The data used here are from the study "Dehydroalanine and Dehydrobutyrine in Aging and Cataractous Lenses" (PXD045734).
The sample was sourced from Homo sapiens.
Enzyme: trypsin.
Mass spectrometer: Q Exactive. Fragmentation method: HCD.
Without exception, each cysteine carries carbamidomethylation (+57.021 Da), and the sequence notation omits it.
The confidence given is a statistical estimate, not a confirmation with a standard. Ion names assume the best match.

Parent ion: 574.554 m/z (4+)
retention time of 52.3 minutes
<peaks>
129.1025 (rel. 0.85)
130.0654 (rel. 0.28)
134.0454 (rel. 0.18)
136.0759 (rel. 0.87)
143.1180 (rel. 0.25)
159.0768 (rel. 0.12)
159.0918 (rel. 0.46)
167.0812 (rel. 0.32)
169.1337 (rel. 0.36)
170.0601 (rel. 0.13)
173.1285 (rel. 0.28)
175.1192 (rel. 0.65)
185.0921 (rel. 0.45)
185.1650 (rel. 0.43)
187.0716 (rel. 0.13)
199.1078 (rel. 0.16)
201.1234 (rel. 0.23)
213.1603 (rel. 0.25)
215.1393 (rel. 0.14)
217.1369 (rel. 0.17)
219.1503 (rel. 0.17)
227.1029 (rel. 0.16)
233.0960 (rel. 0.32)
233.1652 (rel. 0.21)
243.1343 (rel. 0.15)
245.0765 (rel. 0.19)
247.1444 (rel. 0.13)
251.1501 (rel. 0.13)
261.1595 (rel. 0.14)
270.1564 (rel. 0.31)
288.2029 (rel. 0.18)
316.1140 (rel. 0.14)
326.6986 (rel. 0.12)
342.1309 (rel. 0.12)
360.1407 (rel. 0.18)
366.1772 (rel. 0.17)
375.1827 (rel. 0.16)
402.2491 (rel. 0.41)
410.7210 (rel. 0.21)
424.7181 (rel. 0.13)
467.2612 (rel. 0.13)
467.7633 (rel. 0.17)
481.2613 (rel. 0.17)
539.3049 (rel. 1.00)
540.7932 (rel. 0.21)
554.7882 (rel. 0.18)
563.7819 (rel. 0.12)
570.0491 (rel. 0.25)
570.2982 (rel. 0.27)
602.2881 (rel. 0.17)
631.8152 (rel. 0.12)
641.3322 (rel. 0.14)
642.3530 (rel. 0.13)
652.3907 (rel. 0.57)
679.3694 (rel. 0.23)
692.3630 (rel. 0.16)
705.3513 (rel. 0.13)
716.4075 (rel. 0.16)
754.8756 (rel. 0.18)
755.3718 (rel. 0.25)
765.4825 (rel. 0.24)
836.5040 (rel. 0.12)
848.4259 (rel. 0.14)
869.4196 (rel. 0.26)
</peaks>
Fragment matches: y1 = 175.1192 | a2 = 233.0960 | y4++ = 270.1564 | y2 = 288.2029 | int EAD = 316.1140 | y5++ = 326.6986 | y3 = 402.2491 | y4 = 539.3049 | y9++ = 540.7932 | b9-NH3++ = 563.7819 | precursor-NH3++++ = 570.0491 | precursor-NH3++++ isotope = 570.2982 | y5 = 652.3907 | b6-NH3 = 755.3718 | y6 = 765.4825 | y7 = 836.5040 | b7-NH3 = 869.4196
Potential peptides:
* EMLERLNKEADEALLHNLR as its M+1 isotope 40%
* EMLERLN(+0.98)KEADEALLHNLR 40%
The extra dalton could be deamidation or an isotope peak.
Precursor neutral mass: 2294.187 Da (M+1 peak)